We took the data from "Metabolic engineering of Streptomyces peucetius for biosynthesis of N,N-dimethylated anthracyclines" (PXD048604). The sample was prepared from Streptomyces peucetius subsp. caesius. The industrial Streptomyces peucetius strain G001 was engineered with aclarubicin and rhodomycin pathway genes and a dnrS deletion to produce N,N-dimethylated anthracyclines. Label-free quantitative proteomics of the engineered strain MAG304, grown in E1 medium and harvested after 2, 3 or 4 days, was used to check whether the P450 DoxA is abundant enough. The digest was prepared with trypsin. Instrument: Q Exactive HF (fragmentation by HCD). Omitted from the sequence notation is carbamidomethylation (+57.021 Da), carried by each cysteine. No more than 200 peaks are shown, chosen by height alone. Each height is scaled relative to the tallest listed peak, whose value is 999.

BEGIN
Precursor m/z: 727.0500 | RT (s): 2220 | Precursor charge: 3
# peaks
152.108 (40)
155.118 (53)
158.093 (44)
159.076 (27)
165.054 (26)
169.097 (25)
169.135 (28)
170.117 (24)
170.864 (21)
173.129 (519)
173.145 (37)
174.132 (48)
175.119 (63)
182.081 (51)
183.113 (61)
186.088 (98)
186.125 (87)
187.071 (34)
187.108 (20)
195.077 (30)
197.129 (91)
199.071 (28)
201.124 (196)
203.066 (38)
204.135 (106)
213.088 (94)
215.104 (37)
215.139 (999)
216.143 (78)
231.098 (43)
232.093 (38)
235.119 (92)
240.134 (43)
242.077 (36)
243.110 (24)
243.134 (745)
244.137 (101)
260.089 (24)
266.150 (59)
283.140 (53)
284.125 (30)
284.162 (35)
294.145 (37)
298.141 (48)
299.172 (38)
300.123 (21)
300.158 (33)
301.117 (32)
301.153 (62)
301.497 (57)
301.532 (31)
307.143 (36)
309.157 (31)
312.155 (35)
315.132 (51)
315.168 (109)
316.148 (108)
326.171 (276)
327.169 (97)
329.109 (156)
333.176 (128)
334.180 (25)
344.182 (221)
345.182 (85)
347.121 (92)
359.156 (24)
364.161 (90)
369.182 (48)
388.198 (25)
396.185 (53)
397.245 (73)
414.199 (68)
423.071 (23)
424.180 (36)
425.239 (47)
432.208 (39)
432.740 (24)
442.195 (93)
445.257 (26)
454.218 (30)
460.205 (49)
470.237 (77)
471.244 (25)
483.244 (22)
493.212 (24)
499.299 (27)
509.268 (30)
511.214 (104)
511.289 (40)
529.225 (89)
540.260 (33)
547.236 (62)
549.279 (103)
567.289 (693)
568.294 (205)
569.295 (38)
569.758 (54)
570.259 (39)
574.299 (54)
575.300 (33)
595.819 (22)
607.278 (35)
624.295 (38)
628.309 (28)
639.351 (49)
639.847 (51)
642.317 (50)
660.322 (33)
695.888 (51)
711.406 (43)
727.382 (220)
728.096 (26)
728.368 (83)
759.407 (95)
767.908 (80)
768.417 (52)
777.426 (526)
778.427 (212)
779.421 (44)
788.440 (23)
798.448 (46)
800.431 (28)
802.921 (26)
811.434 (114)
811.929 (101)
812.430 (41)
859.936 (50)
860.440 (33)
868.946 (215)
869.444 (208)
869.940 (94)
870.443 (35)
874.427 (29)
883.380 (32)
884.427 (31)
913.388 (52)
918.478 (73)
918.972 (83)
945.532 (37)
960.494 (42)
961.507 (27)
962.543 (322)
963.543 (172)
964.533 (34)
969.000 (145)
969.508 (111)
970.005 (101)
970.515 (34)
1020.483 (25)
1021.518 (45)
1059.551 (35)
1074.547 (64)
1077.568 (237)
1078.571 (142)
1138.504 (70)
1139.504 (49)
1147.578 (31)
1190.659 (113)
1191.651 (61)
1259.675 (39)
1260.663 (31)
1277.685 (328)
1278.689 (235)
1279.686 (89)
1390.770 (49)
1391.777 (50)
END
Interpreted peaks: internal EG-CO (159.076); internal TV-CO (173.129); internal TV-CO M+1 (174.132); internal TV-H2O (183.113); y(2)-H2O (186.125); internal EG (187.071); y(2)-NH3 (187.108); internal TV (201.124); internal DS (203.066); y(2) (204.135); internal ET-H2O (213.088); internal VD (215.104); a(2) (215.139); a(2) M+1 (216.143); internal ET (231.098); internal SGS (232.093); internal PH (235.119); internal DSG-H2O (242.077); b(2) (243.134); b(2) M+1 (244.137); internal DSG (260.089); internal DGK (301.153); y(3)-H2O (315.168); y(3)-NH3 (316.148); b(3)-H2O (326.171); y(3) (333.176); y(3) M+1 (334.180); b(3) (344.182); b(3) M+1 (345.182); internal DSGS (347.121); internal VDSG (359.156); internal PHE (364.161); b(4)-H2O (425.239); internal PLPH (445.257); y(4) (470.237); y(4) M+1 (471.244); y(5)-H2O (549.279); y(5) (567.289); y(5) M+1 (568.294); y(5) M+2 (569.295); internal PLPHE (574.299); internal PLPHE M+1 (575.300); y(12)²⁺ (639.351); y(13)²⁺ (695.888); y(15)²⁺ (767.908); y(7) (777.426); y(7) M+1 (778.427); y(16)-NH3²⁺ (802.921); y(16)²⁺ (811.434); y(16)²⁺ M+1 (811.929); y(16)²⁺ M+2 (812.430); y(17)-H2O²⁺ (859.936); y(17)-H2O²⁺ M+1 (860.440); y(17)²⁺ (868.946); y(17)²⁺ M+1 (869.444); y(17)²⁺ M+2 (869.940); y(17)²⁺ M+3 (870.443); y(18)²⁺ (918.478); y(18)²⁺ M+1 (918.972); y(19)-NH3²⁺ (960.494); y(9) (962.543); y(9) M+1 (963.543); y(19)²⁺ (969.000); y(19)²⁺ M+1 (969.508); y(19)²⁺ M+2 (970.005); y(19)²⁺ M+3 (970.515); y(10)-H2O (1059.551); y(10) (1077.568); y(10) M+1 (1078.571); y(11) (1190.659); y(12)-H2O (1259.675); y(12)-NH3 (1260.663); y(12) (1277.685); y(12) M+1 (1278.689); y(12) M+2 (1279.686); y(13) (1390.770); y(13) M+1 (1391.777)
Matches:
- LETVDSGSISIDGKPLPHEGK: 0.99
Modified residues: none; Calculated monoisotopic mass: 2178.1168 Da; Error: +5.2 ppm; Matched intensity: 71%; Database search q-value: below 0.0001; Order taken from the database: L1-E2, G7-S8, G13-K14, P15-L16, G20-K21